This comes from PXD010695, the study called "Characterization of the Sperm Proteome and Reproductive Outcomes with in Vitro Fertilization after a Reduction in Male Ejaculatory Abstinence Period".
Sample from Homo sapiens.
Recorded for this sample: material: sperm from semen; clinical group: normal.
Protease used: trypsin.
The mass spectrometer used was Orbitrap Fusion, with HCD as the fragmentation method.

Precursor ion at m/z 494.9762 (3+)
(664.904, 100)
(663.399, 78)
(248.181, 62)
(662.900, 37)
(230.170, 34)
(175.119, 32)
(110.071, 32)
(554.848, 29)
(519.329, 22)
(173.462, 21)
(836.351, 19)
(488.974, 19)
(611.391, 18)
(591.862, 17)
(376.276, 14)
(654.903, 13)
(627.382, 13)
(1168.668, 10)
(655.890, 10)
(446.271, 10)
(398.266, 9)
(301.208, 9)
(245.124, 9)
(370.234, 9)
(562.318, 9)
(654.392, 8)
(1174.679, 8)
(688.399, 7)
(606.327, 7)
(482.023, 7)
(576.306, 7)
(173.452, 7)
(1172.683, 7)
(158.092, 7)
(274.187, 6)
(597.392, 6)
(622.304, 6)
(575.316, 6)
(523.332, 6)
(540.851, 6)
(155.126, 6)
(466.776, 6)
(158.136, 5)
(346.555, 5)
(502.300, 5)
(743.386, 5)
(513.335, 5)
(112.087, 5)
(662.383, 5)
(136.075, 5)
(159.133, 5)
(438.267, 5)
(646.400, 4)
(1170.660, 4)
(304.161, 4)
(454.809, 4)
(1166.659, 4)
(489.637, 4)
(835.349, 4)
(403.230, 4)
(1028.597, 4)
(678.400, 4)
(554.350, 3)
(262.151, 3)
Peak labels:
175.119 y1
262.151 y2
446.271 y4
575.316 y5
688.399 y6
523.332 y7++
591.862 y8++
301.208 b1
438.267 b2
398.266 b3++
454.809 b4++
519.329 b5++
554.848 b6++
611.391 b7++
654.903 b8++
158.092 y1-NH3
245.124 y2-NH3
488.974 p-H2O+++
110.071 immonium H
112.087 immonium R-NH3
230.170 whole tag
Likeliest peptide: [+229.1629]-AHK[+229.1629]LEAISR
Estimated confidence: 99%
PTMs: a TMT 6/10/11-plex tag on the N-terminus and a TMT 6/10/11-plex tag on K3
Chemical formula: C60[13C]8H117N17[15N]2O17
Precursor mass error: -1.1 ppm
Cleavages seen: 8 of 8
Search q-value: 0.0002
Source protein: Cyclin-Y (CCNY, Q8ND76)
Protein's organism: Homo sapiens